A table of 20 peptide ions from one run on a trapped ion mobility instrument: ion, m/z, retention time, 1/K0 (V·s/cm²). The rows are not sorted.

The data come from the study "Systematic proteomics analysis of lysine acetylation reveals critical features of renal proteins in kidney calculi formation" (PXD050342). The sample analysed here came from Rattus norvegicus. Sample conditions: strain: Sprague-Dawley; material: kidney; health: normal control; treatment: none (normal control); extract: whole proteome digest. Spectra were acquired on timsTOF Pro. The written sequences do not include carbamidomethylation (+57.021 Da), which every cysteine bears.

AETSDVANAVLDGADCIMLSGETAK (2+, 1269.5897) RT 79.2 min; 1/K0 = 1.352
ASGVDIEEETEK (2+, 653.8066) RT 19.2 min; 1/K0 = 0.980
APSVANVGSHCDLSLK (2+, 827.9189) RT 32.2 min; 1/K0 = 1.134
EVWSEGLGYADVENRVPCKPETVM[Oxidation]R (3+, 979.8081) RT 51.3 min; 1/K0 = 1.114
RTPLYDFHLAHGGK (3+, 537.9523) RT 27.9 min; 1/K0 = 0.873
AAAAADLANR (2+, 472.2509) RT 11.4 min; 1/K0 = 0.809
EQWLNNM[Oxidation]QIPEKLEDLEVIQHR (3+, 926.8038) RT 68.1 min; 1/K0 = 1.125
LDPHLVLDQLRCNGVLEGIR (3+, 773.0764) RT 77.5 min; 1/K0 = 0.944
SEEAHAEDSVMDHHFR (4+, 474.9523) RT 16.5 min; 1/K0 = 0.775
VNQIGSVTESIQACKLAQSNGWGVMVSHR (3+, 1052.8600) RT 65.1 min; 1/K0 = 1.169
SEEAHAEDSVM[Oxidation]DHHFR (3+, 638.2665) RT 9.6 min; 1/K0 = 0.915
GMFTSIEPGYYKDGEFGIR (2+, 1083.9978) RT 75.7 min; 1/K0 = 1.227
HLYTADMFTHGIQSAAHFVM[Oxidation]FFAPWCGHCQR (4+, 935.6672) RT 80.2 min; 1/K0 = 1.142
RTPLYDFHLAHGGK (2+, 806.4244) RT 27.8 min; 1/K0 = 1.084
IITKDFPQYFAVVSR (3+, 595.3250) RT 65.2 min; 1/K0 = 0.818
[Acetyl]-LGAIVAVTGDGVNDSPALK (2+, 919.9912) RT 53.1 min; 1/K0 = 1.160
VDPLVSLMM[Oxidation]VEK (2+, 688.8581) RT 76.0 min; 1/K0 = 0.970
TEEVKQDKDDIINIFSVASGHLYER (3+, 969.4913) RT 71.9 min; 1/K0 = 1.129
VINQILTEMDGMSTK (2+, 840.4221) RT 65.7 min; 1/K0 = 1.108
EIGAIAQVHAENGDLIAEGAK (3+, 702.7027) RT 46.9 min; 1/K0 = 0.990